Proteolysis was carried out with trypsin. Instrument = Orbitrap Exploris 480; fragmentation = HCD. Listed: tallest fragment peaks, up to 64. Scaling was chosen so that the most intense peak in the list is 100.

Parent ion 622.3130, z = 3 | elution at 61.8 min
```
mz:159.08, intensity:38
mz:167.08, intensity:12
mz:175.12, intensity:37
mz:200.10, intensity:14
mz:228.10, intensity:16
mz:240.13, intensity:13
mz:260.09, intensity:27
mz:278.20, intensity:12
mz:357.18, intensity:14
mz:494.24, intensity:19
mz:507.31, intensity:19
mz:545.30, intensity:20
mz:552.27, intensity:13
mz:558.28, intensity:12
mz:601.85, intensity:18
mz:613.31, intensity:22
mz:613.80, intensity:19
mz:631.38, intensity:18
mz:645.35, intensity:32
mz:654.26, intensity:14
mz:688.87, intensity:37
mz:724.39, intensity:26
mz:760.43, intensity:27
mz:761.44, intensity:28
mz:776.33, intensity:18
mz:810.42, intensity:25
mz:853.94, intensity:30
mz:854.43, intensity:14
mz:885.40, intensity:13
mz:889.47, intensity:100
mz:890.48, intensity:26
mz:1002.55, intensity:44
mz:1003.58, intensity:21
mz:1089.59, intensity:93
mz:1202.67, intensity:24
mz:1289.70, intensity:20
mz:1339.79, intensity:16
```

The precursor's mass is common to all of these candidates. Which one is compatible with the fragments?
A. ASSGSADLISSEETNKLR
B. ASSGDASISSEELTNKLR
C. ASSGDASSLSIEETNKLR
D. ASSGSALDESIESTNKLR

Choice C (ASSGDASSLSIEETNKLR). Matched b and y ions: 9 for A, 13 for B, 17 for C and 5 for D.

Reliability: 99%
Explained peaks:
889.47  y7
1089.59  y9
1002.55  y8
159.08  b2
688.87  y12²⁺
175.12  y1
645.35  y11²⁺
853.94  y16²⁺
260.09  int(SGD)
760.43  y6
724.39  y13²⁺
810.42  y15²⁺
1202.67  y10
1289.70  y11
545.30  y9²⁺
601.85  y10²⁺
776.33  b9
631.38  y5
228.10  b3-H2O